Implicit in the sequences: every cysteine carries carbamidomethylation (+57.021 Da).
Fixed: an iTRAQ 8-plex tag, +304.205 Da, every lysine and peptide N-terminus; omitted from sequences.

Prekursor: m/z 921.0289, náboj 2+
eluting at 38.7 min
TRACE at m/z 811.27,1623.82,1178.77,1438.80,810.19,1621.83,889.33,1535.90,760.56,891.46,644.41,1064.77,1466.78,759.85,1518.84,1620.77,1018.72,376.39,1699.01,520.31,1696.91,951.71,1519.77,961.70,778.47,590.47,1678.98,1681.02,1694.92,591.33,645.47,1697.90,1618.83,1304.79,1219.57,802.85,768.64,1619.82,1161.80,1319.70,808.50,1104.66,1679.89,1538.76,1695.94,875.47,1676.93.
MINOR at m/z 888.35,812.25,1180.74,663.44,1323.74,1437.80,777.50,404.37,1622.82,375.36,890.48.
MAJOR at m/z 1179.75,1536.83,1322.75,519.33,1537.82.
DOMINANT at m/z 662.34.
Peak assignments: 375.36 (y(3) +SLR), 662.34 (y(6) +ASE), 890.48 (y(8) +LD), 1322.75 (y(9) +K), 1437.80 (y(10) +D), 404.37 (b(1) +V), 519.33 (b(2) +D), 951.71 (b(3) +K), 1064.77 (b(4) +L), 1179.75 (b(5) +D), 1466.78 (b(8) +ASE), 644.41 (y(6)-H2O), 1304.79 (y(9)-H2O), 1161.80 (b(5)-H2O), 1319.70 (b(7)-H2O), 1535.90 (b(9)-H2O), 1536.83 (b(9)-NH3), 777.50 (y(7) or b(9)++), 520.31 (b(2) 13C), 663.44 (y(6) 13C), 891.46 (y(8) 13C), 1180.74 (b(5) 13C), 1323.74 (y(9) 13C), 1438.80 (y(10) 13C), 1537.82 (b(9)-NH3 13C)
Proposed sequence: VDKLDASESLR
P(correct): 99%
Next best: -
PTMs: only the fixed ones | Formula: C65[13C]14H137N21[15N]2O26 | Calculated mass: 1840.0516 Da | Matched intensity: 67% | Cleavages seen: 6 of 10 | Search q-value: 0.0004 | Observed mass: 1840.043 Da

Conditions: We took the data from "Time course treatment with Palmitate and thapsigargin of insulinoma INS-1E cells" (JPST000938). The specimen is from Rattus rattus. Recorded for this sample: material: INS-1E insulinoma cells; strain: INS-1E. The enzyme used for digestion was trypsin. Precursors were fragmented using CID; instrument: LTQ Orbitrap Velos. Expect fragment mass errors of up to 0.5 m/z.